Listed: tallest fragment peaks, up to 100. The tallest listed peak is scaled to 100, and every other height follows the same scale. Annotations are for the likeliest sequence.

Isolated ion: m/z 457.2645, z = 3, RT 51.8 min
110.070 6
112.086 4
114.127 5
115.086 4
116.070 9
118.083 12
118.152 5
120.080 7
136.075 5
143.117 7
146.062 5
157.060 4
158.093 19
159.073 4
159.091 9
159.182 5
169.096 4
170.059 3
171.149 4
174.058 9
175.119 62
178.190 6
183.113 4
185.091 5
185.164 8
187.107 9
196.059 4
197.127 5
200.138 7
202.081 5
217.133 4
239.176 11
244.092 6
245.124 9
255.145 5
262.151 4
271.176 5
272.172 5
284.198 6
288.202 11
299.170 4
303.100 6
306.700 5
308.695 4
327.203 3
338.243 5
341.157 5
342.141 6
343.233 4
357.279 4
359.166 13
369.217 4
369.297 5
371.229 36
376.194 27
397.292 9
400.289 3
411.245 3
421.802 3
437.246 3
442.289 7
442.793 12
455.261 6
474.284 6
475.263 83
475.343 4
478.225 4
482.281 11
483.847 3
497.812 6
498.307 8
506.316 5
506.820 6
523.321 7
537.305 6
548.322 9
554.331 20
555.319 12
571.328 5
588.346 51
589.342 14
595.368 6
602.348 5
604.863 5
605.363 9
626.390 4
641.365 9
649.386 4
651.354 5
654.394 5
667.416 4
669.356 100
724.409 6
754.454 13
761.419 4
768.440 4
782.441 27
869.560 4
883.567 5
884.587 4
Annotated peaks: none made
Assignment: no peptide assigned

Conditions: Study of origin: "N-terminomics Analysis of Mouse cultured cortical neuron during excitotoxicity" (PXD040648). Species of origin: Mus musculus. The study asks which neuronal proteins are proteolytically processed during glutamate-induced excitotoxicity, using N-terminomics (TAILS) on cultured mouse cortical neurons. Untreated neurons and neurons treated with 100 µM glutamate, with or without 20 µM calpeptin, for 30 or 240 min were differentially dimethyl-labelled and combined 1:1, in three biological replicates. These runs appear to be fractions of a calpeptin plus glutamate, 240 min, replicate 3 mix. The sample: strain: C57BL/6; material: primary cortical neurons (embryonic, 7 days in vitro); medium: neurobasal medium with B27; extract: N-terminal peptide enrichment (TAILS); fraction: fraction 2. Digestion: trypsin. Instrument used: LTQ Orbitrap. Fragmentation used: HCD.